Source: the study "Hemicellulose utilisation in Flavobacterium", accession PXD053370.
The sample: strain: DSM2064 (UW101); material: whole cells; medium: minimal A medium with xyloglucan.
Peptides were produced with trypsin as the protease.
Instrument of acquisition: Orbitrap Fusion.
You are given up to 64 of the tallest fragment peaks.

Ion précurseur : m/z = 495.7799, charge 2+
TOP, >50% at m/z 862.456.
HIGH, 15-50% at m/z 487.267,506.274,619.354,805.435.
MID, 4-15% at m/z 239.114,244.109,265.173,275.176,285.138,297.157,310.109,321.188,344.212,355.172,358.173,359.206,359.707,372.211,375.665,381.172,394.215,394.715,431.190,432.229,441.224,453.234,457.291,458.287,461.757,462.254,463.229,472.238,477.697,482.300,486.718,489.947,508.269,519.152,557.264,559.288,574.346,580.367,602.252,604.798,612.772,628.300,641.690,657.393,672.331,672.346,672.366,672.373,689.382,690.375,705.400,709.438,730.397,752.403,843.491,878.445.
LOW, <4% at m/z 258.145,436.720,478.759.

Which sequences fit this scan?
KGWLSIMR 98%

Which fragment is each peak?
[(244.11, "int. GW"), (344.21, "a3"), (355.17, "b3-NH3"), (394.22, "y6-H2O++"), (394.72, "y6-NH3++"), (487.27, "parent-NH3++"), (506.27, "y4"), (619.35, "y5"), (805.44, "y6"), (862.46, "y7")]

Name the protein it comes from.
Gliding motility-associated C-terminal domain-containing protein (SAMN02927916_2528, A0ABY0LRL8, Flavobacterium anhuiense), residues 3460 to 3467 (shared; other genes: 2).

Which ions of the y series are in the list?
y4, y5, y6 and y7.

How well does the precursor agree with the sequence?
A theoretical m/z of 495.7813 puts the error at -2.8 ppm.